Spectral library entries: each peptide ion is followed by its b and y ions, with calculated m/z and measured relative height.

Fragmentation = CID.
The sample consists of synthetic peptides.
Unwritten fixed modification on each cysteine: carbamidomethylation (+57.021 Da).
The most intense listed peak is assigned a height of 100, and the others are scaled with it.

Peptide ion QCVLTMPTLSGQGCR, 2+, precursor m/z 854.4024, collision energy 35
289.0965 2 b2
335.1496 1 y2
388.1649 4 b3
392.1711 2 y3
501.2490 4 b4
520.2296 2 y4
577.2511 7 y5
602.2966 6 b5
660.8235 2 y12 2+
664.2831 13 y6
710.3578 3 y13 2+
733.3372 15 b6
777.3672 4 y7
790.3731 8 y14 2+
830.3899 4 b7
878.4149 2 y8
931.4376 2 b8
975.4677 100 y9
1044.5216 2 b9
1106.5082 17 y10
1207.5558 16 y11
1316.6337 2 b12
1320.6399 8 y12
1419.7083 3 y13
1533.6858 1 b14

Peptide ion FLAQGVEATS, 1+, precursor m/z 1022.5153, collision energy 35
460.2554 6 b4
517.2769 2 b5
563.2672 4 y6
616.3453 22 b6
691.3257 17 y7
745.3879 24 b7
762.3629 24 y8
816.4250 55 b8
875.4469 2 y9
917.4727 100 b9

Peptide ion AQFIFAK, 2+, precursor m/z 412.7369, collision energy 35
200.1030 33 b2
218.1499 1 y2
347.1714 7 b3
365.2183 4 y3
377.2183 5 y6 2+
460.2554 3 b4
478.3024 11 y4
607.3239 1 b5
625.3708 100 y5
678.3610 2 b6

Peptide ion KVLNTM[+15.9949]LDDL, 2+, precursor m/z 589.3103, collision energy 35
228.1707 4 b2
247.1288 19 y2
341.2547 27 b3
362.1558 9 y3
408.7360 3 b7 2+
455.2976 12 b4
466.2495 6 b8 2+
475.2399 16 y4
523.7630 100 b9 2+
556.3453 10 b5
622.2753 10 y5
703.3807 27 b6
723.3229 20 y6
816.4648 37 b7
837.3658 34 y7
931.4918 47 b8
950.4500 12 y8
1046.5187 35 b9

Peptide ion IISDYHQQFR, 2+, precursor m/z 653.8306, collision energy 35
227.1754 4 b2
314.2074 1 b3
322.1874 5 y2
358.1854 5 y5 2+
429.2344 4 b4
439.7170 22 y6 2+
450.2459 9 y3
497.2305 4 y7 2+
540.7465 100 y8 2+
566.7747 1 b9 2+
578.3045 31 y4
592.2977 3 b5
597.2885 27 y9 2+
715.3634 25 y5
729.3566 11 b6
857.4152 6 b7
878.4268 17 y6
985.4738 4 b8
993.4537 7 y7
1080.4857 45 y8
1132.5422 4 b9

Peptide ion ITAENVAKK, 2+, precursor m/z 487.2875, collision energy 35
147.1128 2 y1
215.1390 23 b2
223.1603 1 y4 2+
275.2078 5 y2
344.7030 2 y6 2+
346.2449 7 y3
380.2216 34 y7 2+
414.2347 2 b8 2+
415.2187 5 b4
430.7455 89 y8 2+
445.3133 5 y4
559.3562 17 y5
628.3301 5 b6
688.3988 15 y6
699.3672 3 b7
759.4359 100 y7
827.4622 4 b8
860.4836 23 y8

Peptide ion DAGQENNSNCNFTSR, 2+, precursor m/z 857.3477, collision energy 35
244.0928 1 b3
262.1510 15 y2
363.1987 77 y3
372.1514 14 b4
493.2114 3 y8 2+
501.1940 28 b5
510.2671 55 y4
607.2544 5 y10 2+
615.2369 15 b6
624.3100 62 y5
671.7756 7 y11 2+
729.2798 26 b7
735.8049 22 y12 2+
764.3157 84 y13 2+
784.3406 73 y6
799.8342 47 y14 2+
816.3118 27 b8
898.3836 81 y7
930.3548 15 b9
985.4156 100 y8
1090.3854 18 b10
1099.4585 69 y9
1204.4283 14 b11
1213.5015 89 y10
1342.5441 57 y11
1351.4968 31 b12
1452.5444 12 b13
1539.5764 7 b14

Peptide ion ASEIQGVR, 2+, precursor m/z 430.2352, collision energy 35
159.0764 15 b2
175.1190 28 y1
230.1373 2 y4 2+
274.1874 9 y2
286.6794 4 y5 2+
288.1190 25 b3
331.2088 89 y3
351.2007 26 y6 2+
394.7167 26 y7 2+
401.2031 51 b4
459.2674 100 y4
529.2617 35 b5
572.3515 67 y5
586.2831 4 b6
685.3515 23 b7
701.3940 57 y6
788.4261 4 y7

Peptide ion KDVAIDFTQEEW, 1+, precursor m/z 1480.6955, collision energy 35
527.3188 7 b5
591.2409 1 y4
642.3457 24 b6
692.2886 2 y5
789.4141 13 b7
839.3570 2 y6
890.4618 15 b8
954.3840 1 y7
1018.5204 21 b9
1067.4680 2 y8
1138.5051 1 y9
1147.5630 43 b10
1237.5735 3 y10
1276.6056 100 b11
1352.6005 1 y11